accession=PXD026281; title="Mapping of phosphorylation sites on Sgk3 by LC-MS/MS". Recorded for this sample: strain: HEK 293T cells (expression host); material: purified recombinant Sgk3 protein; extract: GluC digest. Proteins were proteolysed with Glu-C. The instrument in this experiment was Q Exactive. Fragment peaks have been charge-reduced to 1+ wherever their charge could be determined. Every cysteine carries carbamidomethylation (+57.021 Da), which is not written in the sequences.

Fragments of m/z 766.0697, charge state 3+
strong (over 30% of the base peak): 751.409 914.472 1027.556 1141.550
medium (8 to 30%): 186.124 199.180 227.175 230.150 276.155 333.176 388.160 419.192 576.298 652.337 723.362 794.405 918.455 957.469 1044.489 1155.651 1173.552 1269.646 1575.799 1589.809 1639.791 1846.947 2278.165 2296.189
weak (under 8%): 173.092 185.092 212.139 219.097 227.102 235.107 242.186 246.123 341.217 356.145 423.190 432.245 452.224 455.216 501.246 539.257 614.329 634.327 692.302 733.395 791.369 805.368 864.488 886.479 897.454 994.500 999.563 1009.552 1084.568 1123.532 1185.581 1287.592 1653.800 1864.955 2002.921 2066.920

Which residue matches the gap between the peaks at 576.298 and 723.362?
They sit 147.064 apart, and that matches phenylalanine (F) (residue mass 147.068).

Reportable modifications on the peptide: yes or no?
Modifications to report: none.

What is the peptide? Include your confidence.
KGEHSIVYLKPSYAFGSVGKE, 99%

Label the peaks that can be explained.
- 185.092: internal-PS
- 186.124: b2
- 235.107: internal-YA
- 242.186: internal-LK
- 276.155: y2
- 333.176: y3
- 419.192: internal-PSYA
- 432.245: y4
- 452.224: b4
- 539.257: b5
- 576.298: y6
- 634.327: b6-H2O
- 652.337: b6
- 723.362: y7
- 733.395: b7-H2O
- 751.409: b7
- 794.405: y8
- 886.479: a8
- 897.454: b8-NH3
- 914.472: b8
- 957.469: y9
- 999.563: a9
- 1009.552: b9-H2O
- 1027.556: b9
- 1123.532: y11-H2O
- 1141.550: y11
- 1155.651: b10
- 1269.646: y12
- 1846.947: b17-H2O
- 1864.955: b17
- 2296.189: precursor

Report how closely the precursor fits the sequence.
The calculated m/z is 766.0706, so the error is -1.2 ppm.